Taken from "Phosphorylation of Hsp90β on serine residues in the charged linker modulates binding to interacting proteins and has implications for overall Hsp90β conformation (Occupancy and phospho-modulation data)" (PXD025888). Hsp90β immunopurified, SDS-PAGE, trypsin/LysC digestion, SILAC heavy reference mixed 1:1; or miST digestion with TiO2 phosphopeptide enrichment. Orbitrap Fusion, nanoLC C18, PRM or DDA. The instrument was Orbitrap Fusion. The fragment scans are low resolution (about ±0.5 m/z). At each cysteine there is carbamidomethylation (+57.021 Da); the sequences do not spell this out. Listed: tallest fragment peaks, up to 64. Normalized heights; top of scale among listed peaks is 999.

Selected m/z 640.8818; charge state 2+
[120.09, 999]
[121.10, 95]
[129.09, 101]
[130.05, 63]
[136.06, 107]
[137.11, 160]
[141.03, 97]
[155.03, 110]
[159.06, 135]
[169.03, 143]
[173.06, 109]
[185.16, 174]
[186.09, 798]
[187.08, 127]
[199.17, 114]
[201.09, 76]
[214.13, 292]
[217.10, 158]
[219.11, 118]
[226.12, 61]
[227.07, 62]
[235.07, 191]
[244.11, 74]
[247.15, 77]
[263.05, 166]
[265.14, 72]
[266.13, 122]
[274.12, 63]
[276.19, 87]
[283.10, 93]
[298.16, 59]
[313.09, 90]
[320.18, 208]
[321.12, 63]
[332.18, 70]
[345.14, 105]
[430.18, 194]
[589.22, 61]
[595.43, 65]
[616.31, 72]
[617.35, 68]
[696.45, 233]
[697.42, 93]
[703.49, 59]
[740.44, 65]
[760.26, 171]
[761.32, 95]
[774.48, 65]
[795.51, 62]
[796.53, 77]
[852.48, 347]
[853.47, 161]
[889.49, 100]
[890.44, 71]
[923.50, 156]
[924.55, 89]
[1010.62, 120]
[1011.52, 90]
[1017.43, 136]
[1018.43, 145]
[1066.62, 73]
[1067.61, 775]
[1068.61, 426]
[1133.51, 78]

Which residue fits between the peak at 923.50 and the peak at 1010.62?
The distance between the peaks is 87.12, which fits the residue mass of serine (S), 87.03.

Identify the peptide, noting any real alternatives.
NVGSAGVTVVIVR(+10.01) (confidence 0.99)

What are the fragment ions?
185.16 (y1), 186.09 (a2), 214.13 (b2), 266.13 (y2-H2O), 595.43 (y5), 696.45 (y6), 697.42 (y6 M+1), 795.51 (y7), 852.48 (y8), 853.47 (y8 M+1), 923.50 (y9), 924.55 (y9 M+1), 1010.62 (y10), 1011.52 (y10 M+1), 1067.61 (y11), 1068.61 (y11 M+1)